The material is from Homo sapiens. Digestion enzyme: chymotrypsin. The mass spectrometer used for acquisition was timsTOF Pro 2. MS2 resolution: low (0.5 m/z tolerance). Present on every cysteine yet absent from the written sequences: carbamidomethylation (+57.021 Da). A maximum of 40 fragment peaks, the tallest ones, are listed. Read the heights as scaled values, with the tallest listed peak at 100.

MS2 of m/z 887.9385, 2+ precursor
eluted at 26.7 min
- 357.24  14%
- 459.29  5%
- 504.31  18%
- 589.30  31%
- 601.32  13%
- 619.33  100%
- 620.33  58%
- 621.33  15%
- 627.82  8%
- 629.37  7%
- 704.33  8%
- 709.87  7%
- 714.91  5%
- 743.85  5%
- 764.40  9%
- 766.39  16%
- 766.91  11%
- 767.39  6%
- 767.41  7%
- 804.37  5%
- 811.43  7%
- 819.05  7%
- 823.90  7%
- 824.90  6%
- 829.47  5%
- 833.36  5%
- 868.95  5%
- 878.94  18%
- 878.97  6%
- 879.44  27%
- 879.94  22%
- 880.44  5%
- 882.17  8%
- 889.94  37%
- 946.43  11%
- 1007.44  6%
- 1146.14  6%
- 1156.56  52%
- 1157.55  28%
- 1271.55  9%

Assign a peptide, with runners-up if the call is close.
KDLFDPIIEDRHGGY (confidence 0.99)

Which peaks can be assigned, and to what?
357.24 b3+
504.31 b4+
589.30 y5+
601.32 b5-H2O+
619.33 b5+
704.33 y6+
709.87 y12++
766.39 y13++
811.43 b7-H2O+
823.90 y14++
829.47 b7+
833.36 y7+
878.94 prec-H2O++
946.43 y8+
1156.56 y10+
1157.55 y10+ isotope
1271.55 y11+